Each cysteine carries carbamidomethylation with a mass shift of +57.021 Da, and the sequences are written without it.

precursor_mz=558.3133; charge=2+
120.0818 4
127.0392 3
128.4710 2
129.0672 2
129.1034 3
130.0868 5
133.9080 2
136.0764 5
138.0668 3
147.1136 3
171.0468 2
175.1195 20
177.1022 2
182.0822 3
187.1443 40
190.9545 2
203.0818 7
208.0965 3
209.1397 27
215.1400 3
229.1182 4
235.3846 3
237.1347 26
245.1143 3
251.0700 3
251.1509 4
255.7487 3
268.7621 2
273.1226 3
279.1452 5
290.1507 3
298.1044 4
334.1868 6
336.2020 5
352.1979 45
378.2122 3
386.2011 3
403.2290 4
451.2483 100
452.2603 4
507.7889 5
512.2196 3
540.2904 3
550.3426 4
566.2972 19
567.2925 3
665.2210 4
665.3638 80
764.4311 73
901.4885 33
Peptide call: TIHVVYLDR
P(correct): 99%
Not ruled out: none found
Formula: C51H82N14O14
Error: -1.3 ppm
Intensity explained: 85%
Cleavages seen: 8 of 8
Fragment matches: [(451.2483, "y7²⁺"), (665.3638, "y5"), (764.4311, "y6"), (352.1979, "b3"), (187.1443, "a2"), (901.4885, "y7"), (209.1397, "HV-CO internal"), (237.1347, "HV internal"), (175.1195, "y1"), (566.2972, "y4"), (334.1868, "b3-H2O"), (336.2020, "HVV internal"), (136.0764, "immonium Y"), (507.7889, "y8²⁺"), (251.1509, "IH internal"), (229.1182, "LD internal"), (550.3426, "b5"), (403.2290, "y3"), (215.1400, "b2"), (290.1507, "y2"), (386.2011, "y3-NH3"), (273.1226, "y2-NH3")]

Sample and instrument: Species listed for the study: Lathyrus oleraceus and Aspergillus oryzae RIB40. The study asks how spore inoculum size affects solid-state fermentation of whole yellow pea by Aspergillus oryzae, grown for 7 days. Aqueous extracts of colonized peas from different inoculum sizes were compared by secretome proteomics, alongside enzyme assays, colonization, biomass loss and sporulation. Sample conditions: material: aqueous extract of colonized pea; time: 7 days; medium: whole yellow pea (solid-state fermentation). Enzyme: trypsin. MS used: Orbitrap Exploris 480.